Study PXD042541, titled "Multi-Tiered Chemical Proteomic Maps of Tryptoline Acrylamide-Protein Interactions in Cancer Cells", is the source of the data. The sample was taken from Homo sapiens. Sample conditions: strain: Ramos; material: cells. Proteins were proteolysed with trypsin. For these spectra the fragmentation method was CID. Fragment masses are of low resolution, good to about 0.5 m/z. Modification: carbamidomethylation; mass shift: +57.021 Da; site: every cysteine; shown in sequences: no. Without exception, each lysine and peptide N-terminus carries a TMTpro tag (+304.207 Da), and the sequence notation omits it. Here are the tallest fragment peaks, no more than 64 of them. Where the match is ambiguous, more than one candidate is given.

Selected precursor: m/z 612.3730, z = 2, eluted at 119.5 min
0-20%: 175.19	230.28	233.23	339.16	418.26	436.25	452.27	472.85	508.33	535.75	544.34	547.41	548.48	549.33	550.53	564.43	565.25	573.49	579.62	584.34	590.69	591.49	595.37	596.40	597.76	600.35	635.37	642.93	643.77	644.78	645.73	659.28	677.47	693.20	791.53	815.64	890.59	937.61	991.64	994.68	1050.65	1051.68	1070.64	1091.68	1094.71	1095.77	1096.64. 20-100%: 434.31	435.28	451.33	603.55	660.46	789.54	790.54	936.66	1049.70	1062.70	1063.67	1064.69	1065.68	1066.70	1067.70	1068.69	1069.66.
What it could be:
1) ELLEFLR (firm)
Elemental formula: C51[13C]7H95N11[15N]2O15; Explained intensity: 41%; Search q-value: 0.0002; Protein match: Sorting nexin-22 (SNX22, Q96L94); Protein positions: 100-106; Species: Homo sapiens; Observed mass: 1222.731 Da
Explained peaks: 175.19 = y1; 435.28 = y3; 564.43 = y4; 677.47 = y5; 790.54 = y6; 434.31 = b1; 547.41 = b2; 660.46 = b3; 789.54 = b4; 936.66 = b5; 1049.70 = b6; 418.26 = y3-NH3; 603.55 = prec-H2O(2+); 436.25 = y3 isotope; 548.48 = b2 isotope; 565.25 = y4 isotope; 791.53 = y6 isotope; 937.61 = b5 isotope; 1050.65 = b6 isotope